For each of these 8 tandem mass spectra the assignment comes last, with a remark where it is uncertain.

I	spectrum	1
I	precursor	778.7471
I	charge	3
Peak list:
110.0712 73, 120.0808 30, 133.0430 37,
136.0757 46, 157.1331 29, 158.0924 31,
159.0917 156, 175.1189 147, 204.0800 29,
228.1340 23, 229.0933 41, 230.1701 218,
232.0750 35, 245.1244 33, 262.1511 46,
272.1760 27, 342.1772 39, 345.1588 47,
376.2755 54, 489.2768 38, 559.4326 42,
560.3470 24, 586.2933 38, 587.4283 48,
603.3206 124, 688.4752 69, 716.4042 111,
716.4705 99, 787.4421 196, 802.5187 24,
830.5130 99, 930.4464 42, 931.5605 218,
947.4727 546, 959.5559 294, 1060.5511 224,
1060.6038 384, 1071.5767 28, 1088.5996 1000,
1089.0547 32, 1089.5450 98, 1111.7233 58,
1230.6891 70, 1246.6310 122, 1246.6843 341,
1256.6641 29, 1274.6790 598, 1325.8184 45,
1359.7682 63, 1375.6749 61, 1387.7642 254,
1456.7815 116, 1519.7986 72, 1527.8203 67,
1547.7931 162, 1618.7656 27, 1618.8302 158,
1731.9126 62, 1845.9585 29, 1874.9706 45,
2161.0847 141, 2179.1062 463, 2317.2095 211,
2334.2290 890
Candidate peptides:
1) [TMT6plex]-K[TMT6plex]ENEEWIC[Carbamidomethyl]AINNISR	secure
Modified residues: a TMT 6/10/11-plex tag on the N-terminus, a TMT 6/10/11-plex tag on K1 and carbamidomethylation on C8
Annotation: 133.0430: C(cam) immonium; 158.0924: y1-NH3; 159.0917: W immonium; 175.1189: y1; 204.0800: internal-C[Carbamidomethyl]A-CO; 228.1340: internal-IN; 229.0933: internal-NN; 230.1701: cleaved tag; 232.0750: internal-C[Carbamidomethyl]A; 245.1244: y2-NH3; 262.1511: y2; 342.1772: internal-INN; 345.1588: internal-IC[Carbamidomethyl]A; 489.2768: y4; 559.4326: a1; 586.2933: y5-NH3; 587.4283: b1; 603.3206: y5; 688.4752: a2; 716.4042: y6; 716.4705: b2; 787.4421: y7; 802.5187: a3; 830.5130: b3; 930.4464: y8-NH3; 931.5605: a4; 947.4727: y8; 959.5559: b4; 1060.5511: y9; 1060.6038: a5; 1071.5767: b5-NH3; 1088.5996: b5; 1246.6310: y10; 1246.6843: a6; 1256.6641: b6-H2O; 1274.6790: b6; 1359.7682: a7; 1375.6749: y11; 1387.7642: b7; 1519.7986: a8; 1547.7931: b8; 1618.7656: y13; 1618.8302: b9; 1731.9126: b10; 1845.9585: b11; 2334.2290: precursor

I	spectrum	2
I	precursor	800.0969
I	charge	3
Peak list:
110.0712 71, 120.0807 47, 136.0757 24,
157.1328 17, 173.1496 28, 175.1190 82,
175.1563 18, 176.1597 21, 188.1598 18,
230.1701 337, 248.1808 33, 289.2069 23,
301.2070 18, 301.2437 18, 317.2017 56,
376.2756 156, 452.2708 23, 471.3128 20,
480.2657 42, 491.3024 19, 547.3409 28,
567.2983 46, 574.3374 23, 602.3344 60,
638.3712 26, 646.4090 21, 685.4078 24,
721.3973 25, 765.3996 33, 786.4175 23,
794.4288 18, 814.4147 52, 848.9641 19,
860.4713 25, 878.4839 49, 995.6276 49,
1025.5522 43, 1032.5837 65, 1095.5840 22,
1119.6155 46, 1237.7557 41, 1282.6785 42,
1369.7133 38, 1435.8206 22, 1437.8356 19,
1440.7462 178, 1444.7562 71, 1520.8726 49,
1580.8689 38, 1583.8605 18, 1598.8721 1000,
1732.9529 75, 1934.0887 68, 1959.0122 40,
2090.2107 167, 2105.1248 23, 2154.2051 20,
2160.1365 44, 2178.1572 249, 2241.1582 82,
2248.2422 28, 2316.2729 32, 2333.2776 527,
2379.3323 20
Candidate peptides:
1) [Acetyl]-SDK[TMT6plex]PDM[Oxidation]AEIEK[TMT6plex]FDK[TMT6plex]	probable
Modified residues: acetylation on the N-terminus, a TMT 6/10/11-plex tag on K3, oxidation on M6, a TMT 6/10/11-plex tag on K11 and a TMT 6/10/11-plex tag on K14
Annotation: 120.0807: F immonium; 230.1701: cleaved tag; 376.2756: y1; 491.3024: y2; 574.3374: a3; 602.3344: b3; 638.3712: y3; 786.4175: a5; 794.4288: precursor-NH3^3; 814.4147: b5; 995.6276: y4; 1237.7557: y6; 1437.8356: y8; 1520.8726: y9-CH4SO; 1732.9529: y11-CH4SO; 1959.0122: b13-CH4SO; 2090.2107: y12-CH4SO; 2154.2051: y12

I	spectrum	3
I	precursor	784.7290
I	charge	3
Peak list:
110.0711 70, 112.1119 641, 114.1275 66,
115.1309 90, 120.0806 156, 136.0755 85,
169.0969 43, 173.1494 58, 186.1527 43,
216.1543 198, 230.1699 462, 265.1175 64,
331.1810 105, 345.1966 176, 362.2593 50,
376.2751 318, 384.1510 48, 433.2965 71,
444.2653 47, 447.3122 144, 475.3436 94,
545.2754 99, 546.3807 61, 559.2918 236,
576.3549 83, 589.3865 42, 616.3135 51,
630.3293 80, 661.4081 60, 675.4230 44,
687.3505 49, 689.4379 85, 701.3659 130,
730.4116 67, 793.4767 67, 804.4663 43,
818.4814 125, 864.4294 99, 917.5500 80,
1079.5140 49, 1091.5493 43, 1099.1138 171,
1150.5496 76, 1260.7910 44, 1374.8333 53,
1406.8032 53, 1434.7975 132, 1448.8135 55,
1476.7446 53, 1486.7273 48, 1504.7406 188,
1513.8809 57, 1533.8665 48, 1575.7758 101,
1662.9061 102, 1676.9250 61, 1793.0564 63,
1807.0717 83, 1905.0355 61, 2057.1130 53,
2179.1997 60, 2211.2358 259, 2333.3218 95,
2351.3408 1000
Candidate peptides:
1) [TMT6plex]-VLC[Carbamidomethyl]QFC[Carbamidomethyl]DQDPAQDAVK[TMT6plex]	probable
Modified residues: a TMT 6/10/11-plex tag on the N-terminus, carbamidomethylation on C3, carbamidomethylation on C6 and a TMT 6/10/11-plex tag on K16
Annotation: 120.0806: F immonium; 230.1699: cleaved tag; 376.2751: y1; 475.3436: y2; 546.3807: y3; 661.4081: y4; 730.4116: b4

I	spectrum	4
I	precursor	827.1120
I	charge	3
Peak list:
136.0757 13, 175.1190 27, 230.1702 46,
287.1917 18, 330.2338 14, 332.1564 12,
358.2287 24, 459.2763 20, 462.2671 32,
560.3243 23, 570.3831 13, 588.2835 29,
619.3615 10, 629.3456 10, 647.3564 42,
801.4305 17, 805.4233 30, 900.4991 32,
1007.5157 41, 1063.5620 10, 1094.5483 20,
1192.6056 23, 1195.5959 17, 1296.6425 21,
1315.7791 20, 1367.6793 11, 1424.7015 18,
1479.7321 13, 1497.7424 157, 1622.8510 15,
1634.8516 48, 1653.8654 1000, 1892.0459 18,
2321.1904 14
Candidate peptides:
1) [TMT6plex]-ENDPVHGADGK[TMT6plex]FYTNK[TMT6plex]	uncertain
Annotation: 136.0757: Y immonium; 230.1702: cleaved tag; 588.2835: b3; 1315.7791: y7; 1892.0459: y13

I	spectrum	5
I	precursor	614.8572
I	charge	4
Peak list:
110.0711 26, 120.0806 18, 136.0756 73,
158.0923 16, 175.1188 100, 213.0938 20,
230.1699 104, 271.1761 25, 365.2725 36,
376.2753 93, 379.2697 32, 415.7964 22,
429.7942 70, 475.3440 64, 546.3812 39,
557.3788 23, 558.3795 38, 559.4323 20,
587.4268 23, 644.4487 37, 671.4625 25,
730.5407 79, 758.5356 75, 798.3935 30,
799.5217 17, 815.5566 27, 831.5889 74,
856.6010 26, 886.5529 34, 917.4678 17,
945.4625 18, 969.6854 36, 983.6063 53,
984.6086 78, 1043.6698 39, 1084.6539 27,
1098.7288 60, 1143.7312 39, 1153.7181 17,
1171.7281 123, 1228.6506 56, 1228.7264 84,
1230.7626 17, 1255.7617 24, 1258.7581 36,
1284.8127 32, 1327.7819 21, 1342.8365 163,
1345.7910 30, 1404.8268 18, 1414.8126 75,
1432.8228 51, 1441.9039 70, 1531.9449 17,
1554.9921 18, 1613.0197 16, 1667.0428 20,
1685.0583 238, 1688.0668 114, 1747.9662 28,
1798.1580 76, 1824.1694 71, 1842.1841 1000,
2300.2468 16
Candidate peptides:
1) [TMT6plex]-K[TMT6plex]VIGIEC[Carbamidomethyl]SSISDYAVK[TMT6plex]	secure
Modified residues: a TMT 6/10/11-plex tag on the N-terminus, a TMT 6/10/11-plex tag on K1, carbamidomethylation on C7 and a TMT 6/10/11-plex tag on K16
Annotation: 136.0756: Y immonium; 230.1699: cleaved tag; 376.2753: y1; 475.3440: y2; 546.3812: y3; 559.4323: a1; 587.4268: b1; 856.6010: b4; 969.6854: b5; 1098.7288: b6; 1230.7626: a7; 1258.7581: b7; 1327.7819: b8-H2O; 1345.7910: b8; 1404.8268: a9; 1414.8126: b9-H2O; 1432.8228: b9; 1747.9662: b12

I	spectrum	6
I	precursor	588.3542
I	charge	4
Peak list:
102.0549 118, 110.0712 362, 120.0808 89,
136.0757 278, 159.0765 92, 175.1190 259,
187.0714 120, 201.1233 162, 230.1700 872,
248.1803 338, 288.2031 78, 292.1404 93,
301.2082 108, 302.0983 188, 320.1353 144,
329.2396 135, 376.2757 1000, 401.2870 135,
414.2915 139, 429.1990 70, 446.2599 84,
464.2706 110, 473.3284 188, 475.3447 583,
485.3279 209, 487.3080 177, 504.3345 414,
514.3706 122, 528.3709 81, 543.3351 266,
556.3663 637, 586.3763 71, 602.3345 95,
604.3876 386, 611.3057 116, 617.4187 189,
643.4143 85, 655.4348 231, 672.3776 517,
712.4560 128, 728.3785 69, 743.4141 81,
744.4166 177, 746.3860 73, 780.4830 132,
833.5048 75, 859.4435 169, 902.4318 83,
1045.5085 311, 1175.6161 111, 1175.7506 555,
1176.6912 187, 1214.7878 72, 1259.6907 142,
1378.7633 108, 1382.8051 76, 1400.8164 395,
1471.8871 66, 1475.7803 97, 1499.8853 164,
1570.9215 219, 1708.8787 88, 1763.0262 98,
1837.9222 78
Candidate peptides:
1) [TMT6plex]-VVGAVGSDEK[TMT6plex]VAYLQK[TMT6plex]	secure
Modified residues: a TMT 6/10/11-plex tag on the N-terminus, a TMT 6/10/11-plex tag on K10 and a TMT 6/10/11-plex tag on K16
Annotation: 102.0549: E immonium; 136.0757: Y immonium; 230.1700: cleaved tag; 329.2396: b1; 376.2757: y1; 485.3279: b3; 487.3080: y2-NH3; 504.3345: y2; 528.3709: a4; 556.3663: b4; 586.3763: internal-EK[TMT6plex]V; 602.3345: internal-DEK[TMT6plex]; 617.4187: y3; 655.4348: b5; 712.4560: b6; 780.4830: y4; 1382.8051: b10-H2O; 1400.8164: b10; 1471.8871: a11; 1499.8853: b11; 1570.9215: b12

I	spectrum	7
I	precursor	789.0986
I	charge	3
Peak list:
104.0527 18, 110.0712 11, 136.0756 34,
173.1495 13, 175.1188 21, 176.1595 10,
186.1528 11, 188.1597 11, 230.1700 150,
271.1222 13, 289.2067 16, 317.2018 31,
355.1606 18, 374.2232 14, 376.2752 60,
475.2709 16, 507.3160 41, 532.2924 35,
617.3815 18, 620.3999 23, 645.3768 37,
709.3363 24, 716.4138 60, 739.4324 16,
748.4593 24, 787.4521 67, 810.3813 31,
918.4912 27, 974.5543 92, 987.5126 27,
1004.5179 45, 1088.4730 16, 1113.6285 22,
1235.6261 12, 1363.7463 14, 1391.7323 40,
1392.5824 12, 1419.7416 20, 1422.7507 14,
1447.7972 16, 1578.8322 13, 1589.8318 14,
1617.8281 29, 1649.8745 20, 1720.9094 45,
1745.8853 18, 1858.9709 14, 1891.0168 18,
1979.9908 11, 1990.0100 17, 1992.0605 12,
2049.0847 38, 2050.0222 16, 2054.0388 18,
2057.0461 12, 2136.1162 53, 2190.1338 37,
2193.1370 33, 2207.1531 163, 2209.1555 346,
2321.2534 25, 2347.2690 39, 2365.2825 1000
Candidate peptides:
1) [TMT6plex]-SGTGIAAMSVMRPEQIMK[TMT6plex]	secure
Modified residues: a TMT 6/10/11-plex tag on the N-terminus and a TMT 6/10/11-plex tag on K18
Annotation: 104.0527: M immonium; 230.1700: cleaved tag; 289.2067: a1; 317.2018: b1; 355.1606: internal-PEQ; 374.2232: b2; 376.2752: y1; 475.2709: b3; 507.3160: y2; 532.2924: b4; 617.3815: a5; 620.3999: y3; 645.3768: b5; 716.4138: b6; 748.4593: y4; 787.4521: b7; 918.4912: b8; 974.5543: y6; 987.5126: b9-H2O; 1113.6285: y7-NH3; 1235.6261: b11; 1363.7463: a12; 1391.7323: b12; 1447.7972: y10; 1578.8322: y11; 1589.8318: a14; 1617.8281: b14; 1649.8745: y12; 1720.9094: y13; 1745.8853: b15; 1858.9709: b16; 1891.0168: y15; 1990.0100: b17; 1992.0605: y16; 2049.0847: y17; 2365.2825: precursor

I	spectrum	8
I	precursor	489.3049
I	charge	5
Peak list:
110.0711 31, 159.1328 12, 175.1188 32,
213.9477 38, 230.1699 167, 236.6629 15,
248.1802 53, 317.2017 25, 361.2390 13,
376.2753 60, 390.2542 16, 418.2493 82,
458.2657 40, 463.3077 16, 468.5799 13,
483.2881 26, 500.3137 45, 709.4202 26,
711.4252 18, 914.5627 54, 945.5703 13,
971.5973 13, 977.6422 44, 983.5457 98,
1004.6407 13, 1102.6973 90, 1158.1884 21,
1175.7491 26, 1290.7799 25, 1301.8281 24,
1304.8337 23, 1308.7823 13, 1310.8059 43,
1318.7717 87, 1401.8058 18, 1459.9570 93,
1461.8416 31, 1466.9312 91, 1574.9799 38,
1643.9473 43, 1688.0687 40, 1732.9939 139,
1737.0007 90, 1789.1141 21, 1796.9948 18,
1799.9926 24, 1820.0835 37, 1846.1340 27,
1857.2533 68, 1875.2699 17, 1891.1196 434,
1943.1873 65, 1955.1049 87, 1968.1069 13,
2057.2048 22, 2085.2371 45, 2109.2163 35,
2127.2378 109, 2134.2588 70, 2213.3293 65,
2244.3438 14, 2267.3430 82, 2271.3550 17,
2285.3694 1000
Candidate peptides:
1) [TMT6plex]-NRPGTLDK[TMT6plex]PGK[TMT6plex]QSK[TMT6plex]	secure
Modified residues: a TMT 6/10/11-plex tag on the N-terminus, a TMT 6/10/11-plex tag on K8, a TMT 6/10/11-plex tag on K11 and a TMT 6/10/11-plex tag on K14
Annotation: 230.1699: cleaved tag; 376.2753: y1; 463.3077: y2; 483.2881: b2-NH3; 500.3137: b2; 914.5627: y11-H2O^2; 983.5457: b7; 1102.6973: y6; 1459.9570: y7; 1574.9799: y8; 1688.0687: y9; 1789.1141: y10; 1846.1340: y11; 1943.1873: y12

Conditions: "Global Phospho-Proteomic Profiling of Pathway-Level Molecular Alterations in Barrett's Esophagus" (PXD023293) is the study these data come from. organism=Homo sapiens. The enzyme used for digestion was trypsin. The mass spectrometer was Q Exactive HF-X. Note that fragments of known charge are reported as if singly charged.